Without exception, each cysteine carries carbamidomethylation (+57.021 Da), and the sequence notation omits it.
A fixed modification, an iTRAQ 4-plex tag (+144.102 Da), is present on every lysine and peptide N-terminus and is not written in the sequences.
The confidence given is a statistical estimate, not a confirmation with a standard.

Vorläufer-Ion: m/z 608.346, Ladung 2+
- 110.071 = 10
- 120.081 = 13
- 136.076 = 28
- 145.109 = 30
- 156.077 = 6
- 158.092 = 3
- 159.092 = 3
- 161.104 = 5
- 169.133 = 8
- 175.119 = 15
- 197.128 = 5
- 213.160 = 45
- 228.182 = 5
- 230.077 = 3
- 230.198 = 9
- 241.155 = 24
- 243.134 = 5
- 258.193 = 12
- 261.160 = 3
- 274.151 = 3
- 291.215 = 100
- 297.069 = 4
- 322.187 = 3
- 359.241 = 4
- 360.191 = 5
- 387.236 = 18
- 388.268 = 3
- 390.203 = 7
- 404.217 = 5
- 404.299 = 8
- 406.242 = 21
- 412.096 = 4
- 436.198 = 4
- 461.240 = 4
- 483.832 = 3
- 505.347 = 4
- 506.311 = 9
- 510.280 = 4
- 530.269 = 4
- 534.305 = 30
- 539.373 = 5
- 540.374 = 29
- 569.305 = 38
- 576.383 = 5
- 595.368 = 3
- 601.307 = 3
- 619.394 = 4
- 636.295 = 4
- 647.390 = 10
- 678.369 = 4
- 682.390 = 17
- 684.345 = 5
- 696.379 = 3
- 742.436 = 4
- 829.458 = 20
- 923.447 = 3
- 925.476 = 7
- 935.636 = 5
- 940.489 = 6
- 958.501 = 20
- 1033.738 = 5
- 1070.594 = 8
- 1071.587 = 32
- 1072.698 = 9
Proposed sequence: LEFLYDK - 99%
Modifications: only the fixed ones
Theoretical neutral mass: 1214.6791 Da
Share of listed intensity explained: 56%
Cleavages seen: 6 of 6
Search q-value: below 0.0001
From protein: Protein transport protein Sec31A (Sec31a, Q3UPL0)
Location: 1160-1166
Protein's organism: Mus musculus
Precursor neutral mass: 1214.677 Da
Order not shown by the fragments: none
Explained peaks:
- 291.215: y1
- 569.305: y3
- 145.109: tag ion
- 534.305: b3
- 136.076: immonium Y
- 406.242: y2
- 829.458: y5
- 958.501: y6
- 387.236: b2
- 682.390: y4
- 120.081: immonium F
- 258.193: b1
- 647.390: b4
- 230.198: a1
- 506.311: a3
- 925.476: b6
- 390.203: EFL internal
- 940.489: y6-H2O
- 619.394: a4
- 359.241: a2
- 261.160: FL internal

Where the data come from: The biological source of the sample is Mus musculus. Recorded for this sample: material: sperm; itraq mix: Cmtm4 knockout and wild type. Protein digestion was performed with trypsin. Instrument = Q Exactive.